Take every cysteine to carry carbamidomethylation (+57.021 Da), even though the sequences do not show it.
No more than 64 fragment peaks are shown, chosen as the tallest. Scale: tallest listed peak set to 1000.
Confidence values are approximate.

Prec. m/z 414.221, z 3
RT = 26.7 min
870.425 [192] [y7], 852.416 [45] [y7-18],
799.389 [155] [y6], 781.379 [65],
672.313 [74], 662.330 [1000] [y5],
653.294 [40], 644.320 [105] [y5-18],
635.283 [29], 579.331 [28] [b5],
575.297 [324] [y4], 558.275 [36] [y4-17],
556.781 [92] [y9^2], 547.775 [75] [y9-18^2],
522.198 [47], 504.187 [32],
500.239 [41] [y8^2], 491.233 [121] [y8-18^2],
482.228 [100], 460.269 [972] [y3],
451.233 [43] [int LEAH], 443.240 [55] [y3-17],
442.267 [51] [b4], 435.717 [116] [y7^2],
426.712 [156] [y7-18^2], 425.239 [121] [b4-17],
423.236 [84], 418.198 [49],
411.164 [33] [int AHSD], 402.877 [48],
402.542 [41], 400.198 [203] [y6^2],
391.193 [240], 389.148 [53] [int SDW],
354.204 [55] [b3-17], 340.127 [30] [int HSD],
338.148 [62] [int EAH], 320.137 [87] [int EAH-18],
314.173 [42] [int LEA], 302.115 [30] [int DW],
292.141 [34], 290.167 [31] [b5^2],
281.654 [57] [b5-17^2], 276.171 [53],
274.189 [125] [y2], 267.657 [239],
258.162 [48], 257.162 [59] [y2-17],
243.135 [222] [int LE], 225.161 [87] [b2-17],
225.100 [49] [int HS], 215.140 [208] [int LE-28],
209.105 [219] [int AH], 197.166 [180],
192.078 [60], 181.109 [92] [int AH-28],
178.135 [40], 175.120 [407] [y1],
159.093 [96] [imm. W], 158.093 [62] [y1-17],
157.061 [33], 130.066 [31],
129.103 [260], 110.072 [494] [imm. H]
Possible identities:
#1 KLEAHSDWVR 99%
Mods: none | Elemental formula: C55H85N17O16 | Monoisotopic mass: 1239.6360 Da | Matched intensity: 78% | Taxon: Homo sapiens | Neutral mass: 1239.641 Da | Order not shown by the fragments: none

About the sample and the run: The sample material stems from Homo sapiens. The technique used to fragment the peptides was HCD.